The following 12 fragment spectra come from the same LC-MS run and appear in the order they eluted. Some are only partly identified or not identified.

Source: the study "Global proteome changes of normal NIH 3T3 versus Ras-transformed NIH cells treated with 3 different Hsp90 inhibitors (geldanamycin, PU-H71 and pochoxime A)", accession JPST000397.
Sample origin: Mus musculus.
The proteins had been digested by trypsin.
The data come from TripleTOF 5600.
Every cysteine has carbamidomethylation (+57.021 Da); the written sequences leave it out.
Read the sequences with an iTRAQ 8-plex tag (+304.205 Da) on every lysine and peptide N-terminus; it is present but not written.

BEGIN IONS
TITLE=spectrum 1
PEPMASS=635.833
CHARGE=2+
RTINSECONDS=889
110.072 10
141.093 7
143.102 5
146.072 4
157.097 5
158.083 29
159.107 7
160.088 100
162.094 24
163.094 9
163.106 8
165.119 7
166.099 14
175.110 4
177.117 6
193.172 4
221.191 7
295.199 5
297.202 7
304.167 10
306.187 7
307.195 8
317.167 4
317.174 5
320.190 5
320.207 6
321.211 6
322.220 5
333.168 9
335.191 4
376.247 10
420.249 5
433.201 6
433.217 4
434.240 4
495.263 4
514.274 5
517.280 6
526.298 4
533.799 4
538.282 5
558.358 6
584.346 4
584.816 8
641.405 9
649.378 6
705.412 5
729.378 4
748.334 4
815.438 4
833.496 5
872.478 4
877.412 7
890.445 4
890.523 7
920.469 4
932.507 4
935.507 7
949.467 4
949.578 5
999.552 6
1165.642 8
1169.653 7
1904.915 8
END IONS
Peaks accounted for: -
Proposed sequence: none found

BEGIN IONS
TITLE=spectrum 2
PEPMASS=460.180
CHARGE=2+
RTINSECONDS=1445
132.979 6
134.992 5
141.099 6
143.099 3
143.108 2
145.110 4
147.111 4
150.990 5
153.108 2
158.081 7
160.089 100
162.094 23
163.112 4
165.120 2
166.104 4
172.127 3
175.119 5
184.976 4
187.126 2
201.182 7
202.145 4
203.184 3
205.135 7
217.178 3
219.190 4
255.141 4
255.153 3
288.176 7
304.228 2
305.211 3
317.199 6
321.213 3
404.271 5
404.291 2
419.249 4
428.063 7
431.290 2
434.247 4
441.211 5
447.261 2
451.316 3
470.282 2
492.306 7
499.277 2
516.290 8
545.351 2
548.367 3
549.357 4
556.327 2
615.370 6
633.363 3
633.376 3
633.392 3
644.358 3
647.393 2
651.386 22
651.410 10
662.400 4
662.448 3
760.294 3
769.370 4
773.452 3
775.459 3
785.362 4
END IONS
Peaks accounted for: -
Proposed sequence: no confident match

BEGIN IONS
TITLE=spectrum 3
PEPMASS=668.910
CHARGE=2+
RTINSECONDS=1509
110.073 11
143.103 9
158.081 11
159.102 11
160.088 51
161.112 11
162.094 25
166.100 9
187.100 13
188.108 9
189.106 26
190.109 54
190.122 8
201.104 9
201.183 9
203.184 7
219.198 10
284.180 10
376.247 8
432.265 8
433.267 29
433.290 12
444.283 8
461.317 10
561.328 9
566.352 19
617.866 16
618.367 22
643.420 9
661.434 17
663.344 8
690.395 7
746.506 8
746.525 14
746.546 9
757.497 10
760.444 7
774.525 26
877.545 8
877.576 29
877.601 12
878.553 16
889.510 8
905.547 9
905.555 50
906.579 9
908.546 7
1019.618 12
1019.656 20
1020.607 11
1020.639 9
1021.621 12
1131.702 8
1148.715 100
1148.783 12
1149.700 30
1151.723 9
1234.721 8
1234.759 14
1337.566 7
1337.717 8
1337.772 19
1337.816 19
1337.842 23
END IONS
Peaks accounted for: -
Proposed sequence: no peptide assigned

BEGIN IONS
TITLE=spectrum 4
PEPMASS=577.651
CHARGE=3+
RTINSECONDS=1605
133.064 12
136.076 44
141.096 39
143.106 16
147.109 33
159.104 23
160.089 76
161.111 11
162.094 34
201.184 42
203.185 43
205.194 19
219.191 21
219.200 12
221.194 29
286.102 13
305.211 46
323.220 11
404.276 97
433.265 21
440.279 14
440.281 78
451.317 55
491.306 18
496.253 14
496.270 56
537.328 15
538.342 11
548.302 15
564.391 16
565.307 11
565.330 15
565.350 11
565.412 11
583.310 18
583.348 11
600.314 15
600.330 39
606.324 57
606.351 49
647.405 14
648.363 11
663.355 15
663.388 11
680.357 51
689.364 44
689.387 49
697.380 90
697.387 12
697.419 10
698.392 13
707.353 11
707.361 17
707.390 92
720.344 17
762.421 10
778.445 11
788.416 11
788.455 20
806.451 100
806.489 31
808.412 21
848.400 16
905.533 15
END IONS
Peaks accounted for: -
Proposed sequence: no reliable match

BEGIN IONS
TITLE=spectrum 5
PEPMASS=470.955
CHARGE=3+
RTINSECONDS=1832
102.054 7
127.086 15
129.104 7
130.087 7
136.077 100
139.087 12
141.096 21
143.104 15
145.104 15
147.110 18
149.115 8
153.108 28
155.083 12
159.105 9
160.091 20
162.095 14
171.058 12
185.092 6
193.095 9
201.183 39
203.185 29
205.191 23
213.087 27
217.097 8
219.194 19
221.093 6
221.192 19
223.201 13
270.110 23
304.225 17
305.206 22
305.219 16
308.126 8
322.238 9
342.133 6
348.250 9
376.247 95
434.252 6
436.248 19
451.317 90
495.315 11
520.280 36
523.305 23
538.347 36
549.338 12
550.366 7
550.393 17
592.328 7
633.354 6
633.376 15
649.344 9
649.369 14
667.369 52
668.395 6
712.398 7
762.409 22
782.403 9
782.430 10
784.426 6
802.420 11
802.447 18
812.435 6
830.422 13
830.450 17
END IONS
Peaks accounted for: 451.317 y1+, 550.393 y2+, 633.354 b3+, 762.409 b4+, 102.054 Imm-E
Proposed sequence: DRGEVVK
Certainty: possible, 50%

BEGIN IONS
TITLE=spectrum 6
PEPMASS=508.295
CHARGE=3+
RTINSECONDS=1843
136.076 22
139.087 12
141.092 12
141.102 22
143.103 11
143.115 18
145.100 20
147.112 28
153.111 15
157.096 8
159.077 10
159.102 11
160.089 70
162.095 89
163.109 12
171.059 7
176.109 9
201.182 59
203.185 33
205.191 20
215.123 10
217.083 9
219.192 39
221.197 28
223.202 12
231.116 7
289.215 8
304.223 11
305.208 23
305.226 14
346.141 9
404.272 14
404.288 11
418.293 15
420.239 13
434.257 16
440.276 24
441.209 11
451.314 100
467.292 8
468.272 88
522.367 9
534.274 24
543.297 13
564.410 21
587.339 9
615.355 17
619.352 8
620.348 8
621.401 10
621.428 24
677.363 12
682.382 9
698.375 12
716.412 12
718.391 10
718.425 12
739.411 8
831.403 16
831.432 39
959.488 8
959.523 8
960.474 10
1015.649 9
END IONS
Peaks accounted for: 451.314 y1+, 564.410 y2+, 621.428 y3+, 468.272 b1+, 615.355 b2+, 716.412 b3+, 831.432 b4+, 959.488 b6+, 698.375 b3-H2O+, 440.276 a1+, 587.339 a2+, 136.076 Imm-Y
Proposed sequence: YFTDAGLK
Certainty: probable, 85%

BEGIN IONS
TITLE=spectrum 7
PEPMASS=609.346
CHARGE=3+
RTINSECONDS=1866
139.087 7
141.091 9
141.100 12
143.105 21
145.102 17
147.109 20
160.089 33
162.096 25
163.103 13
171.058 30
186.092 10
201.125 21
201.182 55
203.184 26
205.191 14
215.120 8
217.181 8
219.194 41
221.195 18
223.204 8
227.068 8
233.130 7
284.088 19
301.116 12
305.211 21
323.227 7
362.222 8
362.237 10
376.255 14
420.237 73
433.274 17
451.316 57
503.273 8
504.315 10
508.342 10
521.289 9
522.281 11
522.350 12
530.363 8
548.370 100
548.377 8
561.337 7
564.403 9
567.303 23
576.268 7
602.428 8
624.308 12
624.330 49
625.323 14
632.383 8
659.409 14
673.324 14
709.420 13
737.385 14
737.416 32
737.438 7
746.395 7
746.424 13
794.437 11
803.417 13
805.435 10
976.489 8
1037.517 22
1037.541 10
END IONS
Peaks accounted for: -
Proposed sequence: no peptide assigned

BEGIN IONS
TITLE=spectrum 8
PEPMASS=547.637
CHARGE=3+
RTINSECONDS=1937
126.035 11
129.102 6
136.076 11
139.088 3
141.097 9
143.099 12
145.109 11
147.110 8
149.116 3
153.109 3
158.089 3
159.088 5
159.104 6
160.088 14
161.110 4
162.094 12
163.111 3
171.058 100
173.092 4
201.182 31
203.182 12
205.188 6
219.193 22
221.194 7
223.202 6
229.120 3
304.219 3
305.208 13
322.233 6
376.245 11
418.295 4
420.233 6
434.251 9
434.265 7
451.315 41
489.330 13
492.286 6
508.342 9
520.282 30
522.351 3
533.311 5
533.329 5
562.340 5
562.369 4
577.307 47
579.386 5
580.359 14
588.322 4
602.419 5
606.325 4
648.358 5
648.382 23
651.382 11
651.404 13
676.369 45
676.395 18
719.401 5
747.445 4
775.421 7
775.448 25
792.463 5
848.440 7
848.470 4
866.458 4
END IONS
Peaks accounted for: -
Proposed sequence: unknown

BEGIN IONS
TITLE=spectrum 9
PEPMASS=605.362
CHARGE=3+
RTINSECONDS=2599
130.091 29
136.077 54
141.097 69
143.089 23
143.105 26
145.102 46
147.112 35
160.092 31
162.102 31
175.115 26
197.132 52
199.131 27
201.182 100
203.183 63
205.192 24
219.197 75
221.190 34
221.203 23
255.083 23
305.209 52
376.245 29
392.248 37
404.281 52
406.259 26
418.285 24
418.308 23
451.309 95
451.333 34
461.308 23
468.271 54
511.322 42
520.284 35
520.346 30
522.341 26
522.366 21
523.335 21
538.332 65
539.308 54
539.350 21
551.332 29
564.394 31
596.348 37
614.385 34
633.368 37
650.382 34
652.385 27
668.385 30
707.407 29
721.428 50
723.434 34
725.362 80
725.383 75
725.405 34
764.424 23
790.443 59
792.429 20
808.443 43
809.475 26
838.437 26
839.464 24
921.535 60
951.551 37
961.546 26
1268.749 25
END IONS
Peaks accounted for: 392.248 b1+, 539.308 b2+, 707.407 b4+, 808.443 b5+, 921.535 b6+, 520.346 y2-H2O+, 790.443 b5-H2O+, 511.322 a2+
Proposed sequence: SFPATLLLESK
Certainty: unlikely, 30%

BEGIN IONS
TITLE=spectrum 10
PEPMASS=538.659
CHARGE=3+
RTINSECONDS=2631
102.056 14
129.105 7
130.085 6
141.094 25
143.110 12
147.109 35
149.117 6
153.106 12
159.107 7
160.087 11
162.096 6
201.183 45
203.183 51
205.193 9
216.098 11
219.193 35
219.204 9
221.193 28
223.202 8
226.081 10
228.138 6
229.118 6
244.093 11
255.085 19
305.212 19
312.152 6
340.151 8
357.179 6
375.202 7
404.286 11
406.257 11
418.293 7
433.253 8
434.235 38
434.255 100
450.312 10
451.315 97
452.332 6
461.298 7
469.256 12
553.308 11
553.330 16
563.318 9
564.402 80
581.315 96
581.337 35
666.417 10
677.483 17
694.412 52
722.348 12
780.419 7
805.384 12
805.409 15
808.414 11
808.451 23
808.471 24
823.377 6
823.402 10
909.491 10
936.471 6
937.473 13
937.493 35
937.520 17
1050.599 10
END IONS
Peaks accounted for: 451.315 y1+, 564.402 y2+, 677.483 y3+, 434.255 b1+, 581.315 b2+, 694.412 b3+, 808.451 b4+, 937.493 b5+, 563.318 b2-H2O+, 406.257 a1+, 553.330 a2+, 666.417 a3+, 216.098 NE-CO internal, 226.081 NE-H2O internal, 244.093 NE internal, 357.179 LNE internal, 375.202 FLN internal, 102.056 Imm-E, 305.212 intact tag
Proposed sequence: EFLNELLK
Certainty: probable, 95%

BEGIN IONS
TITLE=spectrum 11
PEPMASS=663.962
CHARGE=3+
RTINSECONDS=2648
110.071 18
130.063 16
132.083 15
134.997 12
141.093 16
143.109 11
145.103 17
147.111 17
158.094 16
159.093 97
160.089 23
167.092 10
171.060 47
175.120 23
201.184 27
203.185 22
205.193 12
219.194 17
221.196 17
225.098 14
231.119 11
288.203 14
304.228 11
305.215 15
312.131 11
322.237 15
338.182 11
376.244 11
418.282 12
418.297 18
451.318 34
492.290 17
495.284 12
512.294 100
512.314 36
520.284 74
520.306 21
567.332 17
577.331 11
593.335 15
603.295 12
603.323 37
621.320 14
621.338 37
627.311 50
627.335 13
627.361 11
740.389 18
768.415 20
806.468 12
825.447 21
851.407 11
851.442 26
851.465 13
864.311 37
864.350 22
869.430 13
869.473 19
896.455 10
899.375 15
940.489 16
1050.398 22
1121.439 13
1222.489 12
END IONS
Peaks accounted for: -
Proposed sequence: no peptide assigned

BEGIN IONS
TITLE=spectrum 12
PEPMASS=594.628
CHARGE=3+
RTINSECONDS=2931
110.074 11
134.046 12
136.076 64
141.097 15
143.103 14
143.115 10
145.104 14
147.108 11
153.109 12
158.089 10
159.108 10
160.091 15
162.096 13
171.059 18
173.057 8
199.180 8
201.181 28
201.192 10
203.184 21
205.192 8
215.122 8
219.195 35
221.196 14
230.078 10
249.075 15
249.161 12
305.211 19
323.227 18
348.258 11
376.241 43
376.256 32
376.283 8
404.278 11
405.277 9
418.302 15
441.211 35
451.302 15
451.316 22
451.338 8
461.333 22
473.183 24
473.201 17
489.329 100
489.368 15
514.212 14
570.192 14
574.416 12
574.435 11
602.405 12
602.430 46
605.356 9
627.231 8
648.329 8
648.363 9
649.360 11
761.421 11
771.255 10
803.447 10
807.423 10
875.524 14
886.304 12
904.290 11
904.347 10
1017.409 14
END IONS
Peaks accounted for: -
Proposed sequence: unidentified